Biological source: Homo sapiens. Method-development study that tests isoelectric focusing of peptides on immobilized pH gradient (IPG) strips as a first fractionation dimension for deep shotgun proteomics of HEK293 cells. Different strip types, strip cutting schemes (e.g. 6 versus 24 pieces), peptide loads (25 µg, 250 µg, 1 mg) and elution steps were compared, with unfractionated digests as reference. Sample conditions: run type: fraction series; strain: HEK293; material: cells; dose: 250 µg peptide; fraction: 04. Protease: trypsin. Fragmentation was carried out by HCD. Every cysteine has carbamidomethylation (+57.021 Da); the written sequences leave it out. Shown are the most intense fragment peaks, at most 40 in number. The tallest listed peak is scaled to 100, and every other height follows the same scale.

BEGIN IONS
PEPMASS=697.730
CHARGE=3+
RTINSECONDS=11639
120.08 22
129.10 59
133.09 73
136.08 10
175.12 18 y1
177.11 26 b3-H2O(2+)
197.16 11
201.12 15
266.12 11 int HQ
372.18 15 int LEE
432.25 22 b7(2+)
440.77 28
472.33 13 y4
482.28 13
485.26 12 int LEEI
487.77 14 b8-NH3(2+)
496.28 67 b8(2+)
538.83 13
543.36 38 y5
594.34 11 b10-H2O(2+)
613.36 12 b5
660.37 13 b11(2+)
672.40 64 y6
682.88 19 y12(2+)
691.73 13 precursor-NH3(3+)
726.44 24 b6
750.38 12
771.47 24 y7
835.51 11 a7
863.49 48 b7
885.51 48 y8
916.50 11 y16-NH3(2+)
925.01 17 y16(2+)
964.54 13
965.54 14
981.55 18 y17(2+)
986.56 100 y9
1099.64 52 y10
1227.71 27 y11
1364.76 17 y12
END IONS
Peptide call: KLEEIIHQITNVEALIAR with an M+1 precursor (90%)
Mods: none
Molecular formula: C93H160N26O28
Calculated monoisotopic mass: 2089.1895 Da
Explained intensity: 73%
Cleavages seen: 13 of 17
Protein: Rab3 GTPase-activating protein catalytic subunit (RAB3GAP1, Q15042)
Protein's organism: Homo sapiens
Observed mass: 2090.168 Da (M+1 peak)
Order taken from the database: E3-I5, L15-A17